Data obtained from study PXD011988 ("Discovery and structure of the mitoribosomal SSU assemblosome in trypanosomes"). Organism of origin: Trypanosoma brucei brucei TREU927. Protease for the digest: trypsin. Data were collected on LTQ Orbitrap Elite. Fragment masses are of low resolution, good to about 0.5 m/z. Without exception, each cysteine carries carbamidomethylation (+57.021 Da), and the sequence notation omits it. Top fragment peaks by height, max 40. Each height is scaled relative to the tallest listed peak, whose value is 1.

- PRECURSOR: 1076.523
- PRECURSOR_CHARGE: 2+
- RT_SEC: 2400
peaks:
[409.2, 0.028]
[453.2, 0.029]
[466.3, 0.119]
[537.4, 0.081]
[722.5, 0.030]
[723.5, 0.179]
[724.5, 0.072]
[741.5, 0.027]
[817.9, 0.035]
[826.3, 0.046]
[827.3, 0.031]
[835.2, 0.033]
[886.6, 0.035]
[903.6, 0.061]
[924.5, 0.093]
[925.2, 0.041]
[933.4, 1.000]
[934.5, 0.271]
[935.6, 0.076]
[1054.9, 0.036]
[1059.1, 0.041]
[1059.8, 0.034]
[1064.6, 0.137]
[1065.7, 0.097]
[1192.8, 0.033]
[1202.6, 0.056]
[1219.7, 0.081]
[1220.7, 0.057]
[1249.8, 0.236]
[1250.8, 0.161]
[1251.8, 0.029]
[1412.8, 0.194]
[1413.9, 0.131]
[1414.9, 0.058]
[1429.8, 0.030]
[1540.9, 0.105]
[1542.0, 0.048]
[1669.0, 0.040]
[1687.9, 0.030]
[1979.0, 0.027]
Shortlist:
  TGEPVQQYGQMPIWAGPHR | secure, 99%
Molecular formula: C96H142N28O27S
Calculated mass: 2151.0320 Da
Bonds covered: 10 of 18
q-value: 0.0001
Protein: Uncharacterized protein (Tb09.211.2430, Q38DR3)
Location: 414-432
What each peak is: [(409.2, "y3"), (466.3, "b5-H2O or y4"), (537.4, "y5"), (722.5, "b7-H2O"), (723.5, "y6 or b7-NH3"), (835.2, "y14(2+)"), (886.6, "b8-NH3"), (903.6, "b8"), (933.4, "y16(2+) or y8"), (1064.6, "y9"), (1065.7, "y9 isotope"), (1192.8, "y10"), (1202.6, "b11-NH3"), (1219.7, "b11"), (1220.7, "b11 isotope"), (1249.8, "y11"), (1250.8, "y11 isotope"), (1412.8, "y12"), (1413.9, "y12 isotope"), (1429.8, "b13"), (1540.9, "y13"), (1542.0, "y13 isotope")]